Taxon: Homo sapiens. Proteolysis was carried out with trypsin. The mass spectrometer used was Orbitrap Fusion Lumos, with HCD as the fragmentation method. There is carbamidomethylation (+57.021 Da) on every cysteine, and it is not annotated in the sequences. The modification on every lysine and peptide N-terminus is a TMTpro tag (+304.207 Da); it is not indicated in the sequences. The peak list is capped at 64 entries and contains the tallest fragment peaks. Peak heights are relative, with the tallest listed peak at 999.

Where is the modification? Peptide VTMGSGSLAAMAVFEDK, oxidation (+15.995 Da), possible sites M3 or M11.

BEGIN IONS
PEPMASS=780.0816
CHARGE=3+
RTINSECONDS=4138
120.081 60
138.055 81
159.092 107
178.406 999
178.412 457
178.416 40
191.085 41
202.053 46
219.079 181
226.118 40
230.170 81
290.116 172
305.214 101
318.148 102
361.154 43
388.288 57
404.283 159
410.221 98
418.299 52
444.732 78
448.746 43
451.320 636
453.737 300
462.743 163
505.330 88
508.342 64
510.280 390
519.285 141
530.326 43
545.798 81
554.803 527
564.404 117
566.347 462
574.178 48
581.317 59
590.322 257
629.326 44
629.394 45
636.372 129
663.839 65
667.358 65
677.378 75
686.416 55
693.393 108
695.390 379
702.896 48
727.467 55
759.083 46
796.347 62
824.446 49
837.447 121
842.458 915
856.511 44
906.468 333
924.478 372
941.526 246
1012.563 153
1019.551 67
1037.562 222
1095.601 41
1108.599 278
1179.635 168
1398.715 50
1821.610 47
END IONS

The site of modification is M11; the peptide is VTMGSGSLAAM[+15.9949]AVFEDK. M11, not M3, is consistent with b7 at 924.478, b8 at 1037.562 and b9 at 1108.599.

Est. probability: 99%
Fragment ions:
842.458	y4
451.320	y1
566.347	y2
695.390	y3
924.478	b7
906.468	b7-H2O
1108.599	b9
941.526	y5
1037.562	b8
219.079	int. AM[+15.9949]
290.116	int. TMG
1179.635	b10
404.283	b1
1012.563	y6
636.372	b3
837.447	b6
693.393	b4
318.148	int. M[+15.9949]AV
305.214	intact tag
505.330	b2
677.378	y3-H2O
1019.551	b8-H2O
120.081	F immonium
824.446	y4-H2O
361.154	int. AAM[+15.9949]A
191.085	int. AM[+15.9949]-CO
1095.601	y7-CH4SO